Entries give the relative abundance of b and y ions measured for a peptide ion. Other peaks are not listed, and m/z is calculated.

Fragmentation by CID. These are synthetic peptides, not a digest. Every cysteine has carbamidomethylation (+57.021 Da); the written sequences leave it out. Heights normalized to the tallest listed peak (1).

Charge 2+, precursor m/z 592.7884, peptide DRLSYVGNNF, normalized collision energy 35
272.135, 0.070 <b2+>
280.129, 0.120 <y2+>
367.695, 0.020 <b6++>
385.219, 0.060 <b3+>
394.172, 0.050 <y3+>
396.206, 0.010 <b7++>
451.194, 0.440 <y4+>
453.227, 0.050 <b8++>
472.251, 0.170 <b4+>
510.249, 0.470 <b9++>
535.275, 0.030 <y9++>
550.262, 0.320 <y5+>
635.315, 0.380 <b5+>
713.325, 0.100 <y6+>
734.383, 1.000 <b6+>
791.405, 0.080 <b7+>
800.357, 0.040 <y7+>
905.448, 0.180 <b8+>
913.441, 0.090 <y8+>
1019.490, 0.100 <b9+>

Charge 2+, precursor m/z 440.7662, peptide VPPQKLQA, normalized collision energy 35
197.128, 0.240 <b2+>
331.198, 0.030 <y3+>
342.706, 0.260 <y6++>
391.232, 1.000 <y7++>
396.242, 0.100 <b7++>
422.240, 0.050 <b4+>
459.293, 0.010 <y4+>
587.351, 0.010 <y5+>
663.419, 0.020 <b6+>
684.404, 0.920 <y6+>
781.457, 0.020 <y7+>

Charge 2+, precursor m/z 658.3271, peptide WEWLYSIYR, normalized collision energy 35
269.653, 0.020 <y4++>
316.129, 0.320 <b2+>
338.182, 0.110 <y2+>
451.266, 0.060 <y3+>
500.766, 0.050 <y7++>
502.208, 0.200 <b3+>
538.298, 0.320 <y4+>
615.293, 0.240 <b4+>
701.362, 0.560 <y5+>
778.356, 0.140 <b5+>
814.446, 0.340 <y6+>
865.388, 0.030 <b6+>
978.472, 0.030 <b7+>
1000.525, 1.000 <y7+>
1129.568, 0.030 <y8+>
1141.535, 0.010 <b8+>

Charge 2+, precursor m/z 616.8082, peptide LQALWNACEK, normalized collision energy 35
242.150, 0.280 <b2+>
276.155, 0.010 <y2+>
313.187, 0.280 <b3+>
426.271, 0.130 <b4+>
436.186, 0.100 <y3+>
496.237, 0.010 <y8++>
507.223, 0.100 <y4+>
560.266, 0.070 <y9++>
621.266, 0.020 <y5+>
726.393, 0.040 <b6+>
797.430, 0.030 <b7+>
807.345, 0.670 <y6+>
920.429, 0.340 <y7+>
957.461, 0.020 <b8+>
991.467, 1.000 <y8+>
1086.504, 0.030 <b9+>

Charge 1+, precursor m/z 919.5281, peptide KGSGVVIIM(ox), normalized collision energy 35
279.137, 0.010 <y2+>
392.221, 0.030 <y3+>
429.246, 0.100 <b5+>
491.290, 0.020 <y4+>
528.314, 0.250 <b6+>
590.358, 0.020 <y5+>
641.398, 0.500 <b7+>
647.380, 0.020 <y6+>
734.412, 0.020 <y7+>
754.482, 1.000 <b8+>
791.433, 0.160 <y8+>

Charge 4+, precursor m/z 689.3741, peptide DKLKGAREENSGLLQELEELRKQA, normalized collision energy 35
218.114, 0.031 <y2+>
243.158, 0.031 <b4++>
244.129, 0.061 <b2+>
248.817, 0.010 <y6+++>
271.668, 0.010 <b5++>
291.831, 0.020 <y7+++>
300.175, 0.010 <b8+++>
308.200, 0.020 <y5++>
329.526, 0.031 <y8+++>
343.189, 0.020 <b9+++>
346.208, 0.041 <y3+>
357.213, 0.112 <b3+>
372.722, 0.061 <y6++>
381.204, 0.031 <b10+++>
385.238, 0.041 <b7++>
410.214, 0.020 <b11+++>
415.226, 0.020 <y10+++>
429.221, 0.031 <b12+++>
437.243, 0.051 <y7++>
449.759, 0.041 <b8++>
452.921, 0.041 <y11+++>
485.308, 0.071 <b4+>
490.616, 0.020 <y12+++>
493.785, 0.143 <y8++>
502.310, 0.082 <y4+>
504.611, 0.051 <b14+++>
509.623, 0.051 <y13+++>
514.280, 0.102 <b9++>
538.633, 0.071 <y14+++>
542.330, 0.061 <b5+>
547.297, 0.071 <b15+++>
558.306, 0.082 <y9++>
571.302, 0.143 <b10++>
576.648, 0.020 <y15+++>
590.311, 0.143 <b16+++>
613.367, 0.173 <b6+>
614.818, 0.357 <b11++>
615.394, 0.235 <y5+>
619.662, 0.061 <y16+++>
622.336, 0.235 <y10++>
628.006, 0.143 <b17+++>
643.328, 0.224 <b12++>
662.676, 0.398 <y17+++>
671.020, 0.704 <b18+++>
678.878, 0.102 <y11++>
699.870, 0.296 <b13++>
714.710, 0.031 <y18+++>
735.420, 0.051 <y12++>
738.389, 0.061 <y19+++>
744.436, 0.204 <y6+>
751.729, 0.112 <b20+++>
756.412, 0.347 <b14++>
757.396, 0.990 <y20+++>
763.930, 0.194 <y13++>
769.468, 0.102 <b7+>
800.094, 0.918 <y21+++>
803.763, 0.204 <b21+++>
807.446, 0.306 <y14++>
820.442, 0.286 <b15++>
837.789, 1.000 <y22+++>
846.461, 0.326 <b22+++>
864.468, 0.173 <y15++>
873.479, 0.357 <y7+>
880.487, 0.051 <y23+++>
884.963, 0.316 <b16++>
889.147, 0.112 <b23+++>
898.510, 0.092 <b8+>
928.989, 0.031 <y16++>
941.505, 0.153 <b17++>
986.563, 0.122 <y8+>
993.511, 0.041 <y17++>
1006.026, 0.102 <b18++>
1027.553, 0.143 <b9+>
1070.548, 0.051 <b19++>
1071.561, 0.031 <y18++>
1107.080, 0.020 <y19++>
1115.605, 0.082 <y9+>
1127.090, 0.010 <b20++>
1135.590, 0.020 <y20++>
1141.596, 0.020 <b10+>
1243.664, 0.020 <y10+>

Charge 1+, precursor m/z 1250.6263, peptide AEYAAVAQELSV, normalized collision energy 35
575.304, 0.020 <y5+>
605.293, 0.100 <b6+>
646.341, 0.050 <y6+>
676.330, 0.090 <b7+>
745.409, 0.050 <y7+>
804.389, 0.090 <b8+>
816.446, 0.050 <y8+>
887.483, 0.040 <y9+>
933.431, 0.520 <b9+>
1046.515, 1.000 <b10+>
1050.547, 0.020 <y10+>
1133.547, 0.690 <b11+>

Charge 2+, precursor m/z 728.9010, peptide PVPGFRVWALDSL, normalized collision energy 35
334.161, 0.010 <y3+>
518.282, 0.020 <y5+>
562.324, 0.030 <b10++>
619.838, 0.060 <b11++>
630.840, 1.000 <y11++>
654.372, 0.020 <b6+>
663.354, 0.070 <b12++>
680.375, 0.010 <y12++>
704.361, 0.010 <y6+>
753.441, 0.020 <b7+>
939.520, 0.040 <b8+>
1010.557, 0.030 <b9+>
1123.641, 0.030 <b10+>
1260.674, 0.210 <y11+>

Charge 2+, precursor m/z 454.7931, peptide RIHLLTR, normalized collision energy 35
175.119, 0.556 <y1+>
251.671, 0.074 <y4++>
260.671, 0.074 <b4++>
270.192, 0.074 <b2+>
276.167, 0.074 <y2+>
317.213, 0.074 <b5++>
320.200, 1.000 <y5++>
367.737, 0.074 <b6++>
376.742, 0.185 <y6++>
389.251, 0.222 <y3+>
407.251, 0.222 <b3+>
502.335, 0.222 <y4+>
520.335, 0.259 <b4+>
633.419, 0.444 <b5+>
639.394, 0.481 <y5+>
734.467, 0.444 <b6+>
752.478, 0.593 <y6+>

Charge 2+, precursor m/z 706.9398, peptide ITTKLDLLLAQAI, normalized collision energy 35
331.198, 0.133 <y3+>
402.235, 0.163 <y4+>
444.282, 0.041 <b4+>
506.326, 0.061 <b9++>
515.319, 0.337 <y5+>
541.845, 0.112 <b10++>
549.350, 0.051 <y10++>
557.366, 0.071 <b5+>
599.874, 0.041 <y11++>
605.874, 0.204 <b11++>
628.403, 0.194 <y6+>
641.392, 1.000 <b12++>
650.398, 0.041 <y12++>
672.393, 0.143 <b6+>
741.487, 0.051 <y7+>
785.477, 0.214 <b7+>
856.514, 0.061 <y8+>
898.561, 0.469 <b8+>
969.598, 0.061 <y9+>
1011.645, 0.449 <b9+>
1082.682, 0.265 <b10+>
1097.693, 0.020 <y10+>
1198.741, 0.020 <y11+>
1210.741, 0.082 <b11+>
1281.778, 0.020 <b12+>

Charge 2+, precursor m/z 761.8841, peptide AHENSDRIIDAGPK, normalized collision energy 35
244.166, 0.050 <y2+>
301.187, 0.060 <y3+>
338.146, 0.020 <b3+>
372.224, 0.560 <y4+>
452.189, 0.010 <b4+>
487.251, 0.050 <y5+>
539.221, 0.040 <b5+>
576.276, 0.020 <b10++>
593.315, 0.030 <y11++>
600.335, 0.030 <y6+>
611.794, 0.020 <b11++>
640.305, 0.040 <b12++>
654.248, 0.110 <b6+>
657.836, 0.050 <y12++>
688.831, 0.050 <b13++>
713.419, 0.030 <y7+>
726.365, 0.080 <y13++>
810.349, 0.020 <b7+>
869.520, 0.160 <y8+>
923.433, 0.030 <b8+>
984.547, 0.020 <y9+>
1036.517, 0.080 <b9+>
1071.579, 0.020 <y10+>
1151.544, 1.000 <b10+>
1185.622, 0.050 <y11+>
1222.581, 0.080 <b11+>
1279.603, 0.100 <b12+>
1314.665, 0.030 <y12+>
1376.655, 0.010 <b13+>

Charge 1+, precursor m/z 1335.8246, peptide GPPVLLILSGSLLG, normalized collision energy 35
577.371, 0.040 <b6+>
646.377, 0.030 <y7+>
690.455, 0.060 <b7+>
759.461, 0.040 <y8+>
803.539, 0.140 <b8+>
872.545, 0.090 <y9+>
890.571, 0.100 <b9+>
947.592, 0.080 <b10+>
985.629, 0.060 <y10+>
1034.625, 0.120 <b11+>
1084.698, 0.010 <y11+>
1147.708, 0.360 <b12+>
1260.793, 1.000 <b13+>
1278.803, 0.020 <y13+>